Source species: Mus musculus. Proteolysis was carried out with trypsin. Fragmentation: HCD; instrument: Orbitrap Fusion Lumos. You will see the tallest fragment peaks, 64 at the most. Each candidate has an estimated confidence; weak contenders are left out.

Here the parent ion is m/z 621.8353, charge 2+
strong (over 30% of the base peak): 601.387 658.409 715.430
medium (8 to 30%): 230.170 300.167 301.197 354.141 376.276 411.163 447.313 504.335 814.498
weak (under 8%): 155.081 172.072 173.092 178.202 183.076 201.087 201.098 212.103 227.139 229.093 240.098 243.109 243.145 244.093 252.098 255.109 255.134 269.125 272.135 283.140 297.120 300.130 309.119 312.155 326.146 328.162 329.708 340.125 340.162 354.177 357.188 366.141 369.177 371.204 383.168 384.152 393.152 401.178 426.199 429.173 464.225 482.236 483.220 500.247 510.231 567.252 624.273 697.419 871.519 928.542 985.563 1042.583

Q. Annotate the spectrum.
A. 155.081 GP internal, 172.072 GGG internal, 173.092 a(2), 183.076 b(2)-H2O, 201.087 b(2), 212.103 GGP internal, 229.093 GGGG internal, 230.170 cleaved tag, 240.098 b(3)-H2O, 243.109 AGGG internal, 269.125 GGPG internal, 283.140 GPGA internal, 297.120 b(4)-H2O, 354.141 b(5)-H2O, 376.276 y(1), 401.178 a(6), 411.163 b(6)-H2O, 429.173 b(6), 447.313 y(2), 504.335 y(3), 510.231 b(7)-H2O, 567.252 b(8)-H2O, 601.387 y(4), 624.273 b(9)-H2O, 658.409 y(5), 715.430 y(6), 814.498 y(7), 871.519 y(8), 928.542 y(9), 985.563 y(10), 1042.583 y(11)

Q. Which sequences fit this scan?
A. {"EAGGGGVGGPGAK(+229.16)": 0.99}

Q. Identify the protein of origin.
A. SERPINE1 mRNA-binding protein 1 (Serbp1, Q9CY58), residues 40 to 52.